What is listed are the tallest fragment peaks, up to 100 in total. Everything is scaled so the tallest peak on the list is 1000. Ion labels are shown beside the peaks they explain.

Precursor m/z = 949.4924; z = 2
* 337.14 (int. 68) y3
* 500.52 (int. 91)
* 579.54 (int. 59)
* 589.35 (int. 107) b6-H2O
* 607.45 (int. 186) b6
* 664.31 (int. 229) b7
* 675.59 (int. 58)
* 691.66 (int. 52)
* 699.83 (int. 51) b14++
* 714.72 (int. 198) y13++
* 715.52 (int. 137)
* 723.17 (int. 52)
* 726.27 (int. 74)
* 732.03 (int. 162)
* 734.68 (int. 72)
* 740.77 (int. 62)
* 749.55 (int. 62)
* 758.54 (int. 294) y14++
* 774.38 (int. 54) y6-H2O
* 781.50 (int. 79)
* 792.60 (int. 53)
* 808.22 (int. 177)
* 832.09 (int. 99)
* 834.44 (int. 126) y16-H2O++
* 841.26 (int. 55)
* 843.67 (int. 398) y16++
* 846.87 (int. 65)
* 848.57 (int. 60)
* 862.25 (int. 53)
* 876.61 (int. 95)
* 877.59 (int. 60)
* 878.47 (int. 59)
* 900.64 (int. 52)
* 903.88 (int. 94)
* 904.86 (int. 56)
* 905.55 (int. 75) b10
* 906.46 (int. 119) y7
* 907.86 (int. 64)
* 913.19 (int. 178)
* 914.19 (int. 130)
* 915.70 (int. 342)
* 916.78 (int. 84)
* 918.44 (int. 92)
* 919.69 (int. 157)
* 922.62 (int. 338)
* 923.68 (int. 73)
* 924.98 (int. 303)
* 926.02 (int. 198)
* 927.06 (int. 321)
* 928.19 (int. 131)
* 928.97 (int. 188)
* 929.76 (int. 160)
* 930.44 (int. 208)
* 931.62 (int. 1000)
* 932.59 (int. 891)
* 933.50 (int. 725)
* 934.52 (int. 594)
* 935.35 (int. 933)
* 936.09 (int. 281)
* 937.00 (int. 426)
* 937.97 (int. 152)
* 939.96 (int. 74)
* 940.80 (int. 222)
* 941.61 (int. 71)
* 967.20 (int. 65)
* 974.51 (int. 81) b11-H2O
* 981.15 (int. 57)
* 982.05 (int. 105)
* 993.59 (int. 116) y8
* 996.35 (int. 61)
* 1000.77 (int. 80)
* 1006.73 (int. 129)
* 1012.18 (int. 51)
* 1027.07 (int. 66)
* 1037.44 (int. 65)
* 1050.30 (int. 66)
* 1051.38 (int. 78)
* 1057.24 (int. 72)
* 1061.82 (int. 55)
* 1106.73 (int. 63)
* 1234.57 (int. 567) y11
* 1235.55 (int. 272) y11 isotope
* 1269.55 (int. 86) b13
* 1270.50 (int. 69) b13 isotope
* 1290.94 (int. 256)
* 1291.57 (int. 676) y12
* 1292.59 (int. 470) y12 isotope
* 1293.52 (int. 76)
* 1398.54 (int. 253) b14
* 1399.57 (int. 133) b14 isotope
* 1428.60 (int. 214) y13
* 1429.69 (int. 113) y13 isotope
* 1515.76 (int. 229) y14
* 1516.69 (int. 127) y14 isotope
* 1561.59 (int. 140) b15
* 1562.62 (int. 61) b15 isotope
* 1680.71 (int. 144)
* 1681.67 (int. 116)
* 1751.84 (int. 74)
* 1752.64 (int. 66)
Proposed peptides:
  VIAVSHGPSGSNYEYLAK[Label:13C(6)] [99%]
Modifications: a heavy SILAC label on K18 | Monoisotopic mass: 1896.9677 Da | Precursor error: +1.3 ppm | Share of listed intensity explained: 31% | Bonds covered: 10 of 17 | From protein: Glutathione-specific gamma-glutamylcyclotransferase (GCG1, P32656) | Observed mass: 1896.970 Da | Order not shown by the fragments: V1-I2, A3-V4, P8-G10, N12-Y13, L16-K18

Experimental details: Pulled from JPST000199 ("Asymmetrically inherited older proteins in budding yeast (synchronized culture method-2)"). The material is from Saccharomyces cerevisiae. Conditions of this sample: run type: fraction series; material: mother cells; time: one synchronized cell cycle from virgin G1 cells; fraction: 16. Proteolysis: trypsin. The instrument was LTQ Orbitrap. MS2 resolution: low (0.5 m/z tolerance).